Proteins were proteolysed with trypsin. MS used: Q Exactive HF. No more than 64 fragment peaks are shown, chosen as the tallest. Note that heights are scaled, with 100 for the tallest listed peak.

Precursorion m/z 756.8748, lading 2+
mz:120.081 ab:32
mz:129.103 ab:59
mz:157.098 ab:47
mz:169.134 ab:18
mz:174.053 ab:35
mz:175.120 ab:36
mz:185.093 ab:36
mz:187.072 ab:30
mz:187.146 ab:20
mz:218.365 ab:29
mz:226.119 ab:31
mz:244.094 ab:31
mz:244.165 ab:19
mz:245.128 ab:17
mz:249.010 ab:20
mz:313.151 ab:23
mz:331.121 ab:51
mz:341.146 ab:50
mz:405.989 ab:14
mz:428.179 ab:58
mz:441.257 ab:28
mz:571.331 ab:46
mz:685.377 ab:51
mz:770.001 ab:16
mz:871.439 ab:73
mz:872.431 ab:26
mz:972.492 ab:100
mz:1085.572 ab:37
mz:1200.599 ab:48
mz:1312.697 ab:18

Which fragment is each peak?
175.120 (y_1 +R), 571.331 (y_4 +PLW), 685.377 (y_5 +N), 871.439 (y_7 +GE), 972.492 (y_8 +T), 1085.572 (y_9 +L), 1200.599 (y_10 +D), 185.093 (b_2 +SP), 313.151 (b_3 +Q), 428.179 (b_4 +D), 157.098 (a_2), 187.072 (GE internal), 226.119 (PQ internal), 244.094 (QD internal), 341.146 (PQD internal)

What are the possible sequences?
* SPQDLTGENPLWR (prob. 0.99)

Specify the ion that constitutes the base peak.
m/z: 972.492 | Ion: y_8 | Description: the last 8 residues (TGENPLWR), charge 1+

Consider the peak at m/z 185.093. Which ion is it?
m/z 185.093 represents b_2, namely the first 2 residues (SP), charge 1+.